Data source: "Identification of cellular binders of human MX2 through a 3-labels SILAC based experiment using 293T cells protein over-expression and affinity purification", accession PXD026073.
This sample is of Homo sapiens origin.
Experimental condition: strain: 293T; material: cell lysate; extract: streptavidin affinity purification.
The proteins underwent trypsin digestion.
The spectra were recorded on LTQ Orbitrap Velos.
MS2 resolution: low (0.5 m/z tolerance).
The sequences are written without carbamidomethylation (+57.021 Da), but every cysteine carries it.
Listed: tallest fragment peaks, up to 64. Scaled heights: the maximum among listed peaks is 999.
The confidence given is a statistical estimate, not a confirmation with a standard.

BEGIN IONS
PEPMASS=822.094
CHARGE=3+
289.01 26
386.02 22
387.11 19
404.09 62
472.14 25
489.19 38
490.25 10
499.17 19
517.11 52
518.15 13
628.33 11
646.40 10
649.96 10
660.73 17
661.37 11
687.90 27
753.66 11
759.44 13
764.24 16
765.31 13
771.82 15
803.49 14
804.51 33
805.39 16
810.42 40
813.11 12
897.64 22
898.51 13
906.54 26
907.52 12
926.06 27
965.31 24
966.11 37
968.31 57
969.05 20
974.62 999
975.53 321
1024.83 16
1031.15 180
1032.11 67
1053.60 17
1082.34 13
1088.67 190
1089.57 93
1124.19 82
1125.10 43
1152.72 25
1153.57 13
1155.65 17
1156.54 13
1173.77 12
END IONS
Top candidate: CGADIPSQEADK[Label:13C(6)15N(2)]MFFLIEK[Label:13C(6)15N(2)]IK[Label:13C(6)15N(2)] (confidence 99%)
Modified residues: a heavy SILAC label on K12, a heavy SILAC label on K19 and a heavy SILAC label on K21
Formula: C91[13C]18H174N20[15N]6O33S2
Theoretical neutral mass: 2463.2604 Da
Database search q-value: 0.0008
Order not shown by the fragments: S7-F14, F15-K21
Annotated peaks: 289.01 = b3, 386.02 = b4-18, 404.09 = b4, 489.19 = a5, 517.11 = b5, 518.15 = b5 13C, 906.54 = y7, 907.52 = y7 13C, 926.06 = y15^2+, 974.62 = y16^2+, 1031.15 = y17^2+ or b18^2+, 1088.67 = y18^2+, 1124.19 = y19^2+, 1152.72 = y20^2+